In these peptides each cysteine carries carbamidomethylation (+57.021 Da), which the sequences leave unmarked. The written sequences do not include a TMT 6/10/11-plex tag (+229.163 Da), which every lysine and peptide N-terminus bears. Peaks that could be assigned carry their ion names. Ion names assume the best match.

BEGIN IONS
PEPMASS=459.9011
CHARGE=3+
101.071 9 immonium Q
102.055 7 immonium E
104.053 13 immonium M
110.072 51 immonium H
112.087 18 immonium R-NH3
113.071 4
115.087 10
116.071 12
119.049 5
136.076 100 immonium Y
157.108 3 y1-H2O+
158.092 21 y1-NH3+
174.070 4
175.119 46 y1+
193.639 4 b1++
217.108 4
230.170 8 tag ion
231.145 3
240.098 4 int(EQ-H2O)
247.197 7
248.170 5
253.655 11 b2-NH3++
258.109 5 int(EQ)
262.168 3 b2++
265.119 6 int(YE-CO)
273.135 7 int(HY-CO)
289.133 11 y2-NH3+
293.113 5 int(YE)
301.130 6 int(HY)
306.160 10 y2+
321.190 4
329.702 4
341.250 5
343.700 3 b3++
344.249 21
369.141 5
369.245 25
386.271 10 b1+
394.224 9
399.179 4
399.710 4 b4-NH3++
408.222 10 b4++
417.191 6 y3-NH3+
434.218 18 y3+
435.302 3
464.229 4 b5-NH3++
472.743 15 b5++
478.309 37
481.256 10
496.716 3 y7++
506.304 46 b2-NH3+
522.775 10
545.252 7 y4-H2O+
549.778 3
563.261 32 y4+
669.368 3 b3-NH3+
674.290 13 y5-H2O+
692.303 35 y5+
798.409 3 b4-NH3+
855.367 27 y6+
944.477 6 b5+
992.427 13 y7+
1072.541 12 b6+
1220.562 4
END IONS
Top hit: RHYEEQMR
Assignment confidence: confident, 99%
PTMs: only the fixed ones; Monoisotopic mass: 1376.6822 Da; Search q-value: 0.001; Protein: TRAF2 and NCK-interacting protein kinase (TNIK, Q9UKE5); Position in protein: 425-432; Neutral mass: 1376.681 Da; Order not shown by the fragments: none

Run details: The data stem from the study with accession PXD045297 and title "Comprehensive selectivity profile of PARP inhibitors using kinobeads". Source organism: Homo sapiens. Sample conditions: material: lysate mix of HEK293, K-562, HepG2 cells and placenta; method: kinobeads pull-down, TMT labelled. The peptides come from proteins digested with trypsin.